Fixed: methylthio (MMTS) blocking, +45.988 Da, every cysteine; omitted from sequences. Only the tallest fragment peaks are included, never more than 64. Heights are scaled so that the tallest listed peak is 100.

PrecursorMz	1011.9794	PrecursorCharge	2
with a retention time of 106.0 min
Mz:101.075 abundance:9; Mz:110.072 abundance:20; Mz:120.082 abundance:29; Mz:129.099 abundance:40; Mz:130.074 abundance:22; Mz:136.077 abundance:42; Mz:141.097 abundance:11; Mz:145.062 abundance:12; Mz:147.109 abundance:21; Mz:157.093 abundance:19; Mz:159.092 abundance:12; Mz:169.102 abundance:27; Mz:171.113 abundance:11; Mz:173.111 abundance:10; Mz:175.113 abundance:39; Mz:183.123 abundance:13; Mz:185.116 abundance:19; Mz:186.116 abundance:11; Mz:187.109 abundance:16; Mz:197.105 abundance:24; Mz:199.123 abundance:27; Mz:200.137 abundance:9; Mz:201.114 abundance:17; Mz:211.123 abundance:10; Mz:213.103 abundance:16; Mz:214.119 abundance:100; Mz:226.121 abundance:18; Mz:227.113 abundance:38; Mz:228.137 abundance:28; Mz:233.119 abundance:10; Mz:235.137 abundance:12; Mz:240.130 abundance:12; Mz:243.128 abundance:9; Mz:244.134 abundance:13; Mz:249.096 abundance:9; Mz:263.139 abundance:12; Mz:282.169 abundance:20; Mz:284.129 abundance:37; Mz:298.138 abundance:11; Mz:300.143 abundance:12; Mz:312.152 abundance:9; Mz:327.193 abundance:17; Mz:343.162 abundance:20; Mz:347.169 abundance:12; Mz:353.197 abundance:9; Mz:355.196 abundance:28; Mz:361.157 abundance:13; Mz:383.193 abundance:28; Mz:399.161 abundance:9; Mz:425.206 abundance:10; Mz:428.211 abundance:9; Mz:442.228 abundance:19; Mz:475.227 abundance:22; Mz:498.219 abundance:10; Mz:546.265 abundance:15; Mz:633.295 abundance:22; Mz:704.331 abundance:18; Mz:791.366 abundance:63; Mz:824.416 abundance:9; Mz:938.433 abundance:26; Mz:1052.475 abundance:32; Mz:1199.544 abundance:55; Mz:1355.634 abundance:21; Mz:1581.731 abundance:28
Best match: VNLDPEGVFNFSASAGAGDR
Estimated confidence: 99%
Modified residues: none | Formula: C87H131N25O31 | Calculated mass: 2021.9443 Da | Precursor mass error: -0.0 ppm | Explained intensity: 40% | Bonds covered: 12 of 19 | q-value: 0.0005 | Observed mass: 2021.944 Da | Residues whose order the peaks leave open: V1-N2, L3-D4, P5-E6, G7-V8, G16-A17, G18-R20
Peak identities: 120.082 = Imm-F, 214.119 = b2, 343.162 = internal NLD, 347.169 = y3, 383.193 = internal PEGV, 425.206 = b4-NH3, 442.228 = b4, 475.227 = y5, 546.265 = y6, 633.295 = y7, 704.331 = y8, 791.366 = y9, 824.416 = b8, 938.433 = y10, 1052.475 = y11, 1199.544 = y12, 1355.634 = y14, 1581.731 = y16

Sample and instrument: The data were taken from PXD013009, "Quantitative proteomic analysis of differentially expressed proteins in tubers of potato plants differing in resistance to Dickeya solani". The sample under study is from Solanum tuberosum. Conditions of this sample: material: tuber tissue. Enzyme: trypsin. The spectra were recorded on Q Exactive.